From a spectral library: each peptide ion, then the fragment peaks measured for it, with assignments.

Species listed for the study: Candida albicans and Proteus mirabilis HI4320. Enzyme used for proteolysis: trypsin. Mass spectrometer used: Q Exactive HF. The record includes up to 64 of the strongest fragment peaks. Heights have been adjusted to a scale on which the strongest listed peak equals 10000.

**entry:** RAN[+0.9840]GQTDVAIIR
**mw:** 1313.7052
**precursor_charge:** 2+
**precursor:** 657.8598
mz 120.081 intens 652
mz 129.103 intens 2237
mz 130.086 intens 496
mz 133.043 intens 2047
mz 136.075 intens 728
mz 147.112 intens 926
mz 157.096 intens 718
mz 157.108 intens 606 = y1-H2O
mz 158.093 intens 1069 = y1-NH3
mz 159.092 intens 2312
mz 169.096 intens 538
mz 175.119 intens 7921 = y1
mz 181.060 intens 566
mz 183.123 intens 723
mz 185.091 intens 678
mz 185.129 intens 459 = int(AI)
mz 199.070 intens 531
mz 200.150 intens 627 = a2
mz 211.118 intens 526 = b2-NH3
mz 218.058 intens 571
mz 228.146 intens 1660 = b2
mz 229.128 intens 716
mz 246.156 intens 2106
mz 250.081 intens 738
mz 254.159 intens 630
mz 258.089 intens 662
mz 260.196 intens 458
mz 268.091 intens 643
mz 271.187 intens 1887
mz 286.138 intens 846 = int(DVA)
mz 288.202 intens 623 = y2
mz 298.174 intens 715
mz 298.209 intens 528
mz 325.112 intens 975
mz 326.147 intens 1776 = b3-NH3
mz 341.090 intens 606
mz 343.173 intens 10000 = b3
mz 343.220 intens 582
mz 359.100 intens 478
mz 399.221 intens 731 = int(DVAI)
mz 404.136 intens 585
mz 415.176 intens 1244
mz 432.203 intens 2612
mz 472.324 intens 506 = y4
mz 533.250 intens 1153
mz 571.392 intens 4113 = y5
mz 628.349 intens 975
mz 640.339 intens 540
mz 641.335 intens 1021
mz 649.349 intens 497 = precursor-NH3++
mz 693.283 intens 2679
mz 694.283 intens 2757
mz 695.274 intens 881
mz 744.330 intens 1788 = b7
mz 794.367 intens 529
mz 880.357 intens 878
mz 914.424 intens 972 = b9
mz 936.367 intens 630
mz 937.389 intens 1800
mz 972.547 intens 5918 = y9
mz 1027.502 intens 447 = b10
mz 1087.579 intens 1062 = y10
mz 1088.559 intens 578
mz 1158.596 intens 532 = y11
Conf.: very high, 99%